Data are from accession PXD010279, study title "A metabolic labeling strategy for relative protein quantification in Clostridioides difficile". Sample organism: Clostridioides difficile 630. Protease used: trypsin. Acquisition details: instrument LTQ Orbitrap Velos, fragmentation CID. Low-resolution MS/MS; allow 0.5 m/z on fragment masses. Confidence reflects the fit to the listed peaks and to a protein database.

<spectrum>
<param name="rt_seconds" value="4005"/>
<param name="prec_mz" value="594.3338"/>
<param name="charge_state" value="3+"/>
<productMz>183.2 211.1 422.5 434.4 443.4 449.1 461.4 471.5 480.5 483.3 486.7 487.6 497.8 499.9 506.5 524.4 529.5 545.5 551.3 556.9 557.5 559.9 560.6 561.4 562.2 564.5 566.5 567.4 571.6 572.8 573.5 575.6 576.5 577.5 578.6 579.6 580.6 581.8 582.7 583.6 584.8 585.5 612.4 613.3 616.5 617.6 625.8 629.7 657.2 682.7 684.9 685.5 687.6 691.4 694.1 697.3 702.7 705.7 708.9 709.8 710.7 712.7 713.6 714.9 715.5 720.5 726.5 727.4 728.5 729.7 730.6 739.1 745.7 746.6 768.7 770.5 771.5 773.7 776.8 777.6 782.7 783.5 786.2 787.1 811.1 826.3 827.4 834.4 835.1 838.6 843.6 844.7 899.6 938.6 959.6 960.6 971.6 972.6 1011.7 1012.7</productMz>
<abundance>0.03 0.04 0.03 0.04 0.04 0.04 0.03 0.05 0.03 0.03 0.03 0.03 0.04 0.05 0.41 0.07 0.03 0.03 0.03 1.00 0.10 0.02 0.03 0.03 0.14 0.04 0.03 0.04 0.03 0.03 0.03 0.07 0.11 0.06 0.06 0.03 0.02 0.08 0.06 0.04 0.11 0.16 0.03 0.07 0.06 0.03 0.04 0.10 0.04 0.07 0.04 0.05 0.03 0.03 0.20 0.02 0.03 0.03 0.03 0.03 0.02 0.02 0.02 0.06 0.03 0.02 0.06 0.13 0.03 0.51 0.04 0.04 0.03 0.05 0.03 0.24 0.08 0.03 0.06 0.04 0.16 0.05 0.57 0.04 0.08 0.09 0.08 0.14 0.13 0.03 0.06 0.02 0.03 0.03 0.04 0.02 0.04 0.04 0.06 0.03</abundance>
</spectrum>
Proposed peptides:
* LPLAEMDPANLEVLKK (99%)
PTMs: none
Chemical formula: C80H137N19O24S
Calculated mass: 1779.9805 Da
Error: -0.5 ppm
Share of listed intensity explained: 48%
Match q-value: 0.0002
From protein: 4-hydroxy-tetrahydrodipicolinate synthase (dapA3, Q17ZX0)
Neutral mass: 1779.980 Da
Identified fragments:
y4: 487.6
y5: 616.5
y7: 843.6
y9: 1011.7
y9^2: 506.5
y11^2: 629.7
y12^2: 694.1
y14^2: 786.2
y15^2: 834.4
y15^3: 556.9
b5: 524.4
b7: 770.5
b9: 938.6
y6 or y13^2: 729.7
y5 iso1: 617.6
b7 iso1: 771.5
y7 iso1: 844.7
y9 iso1: 1012.7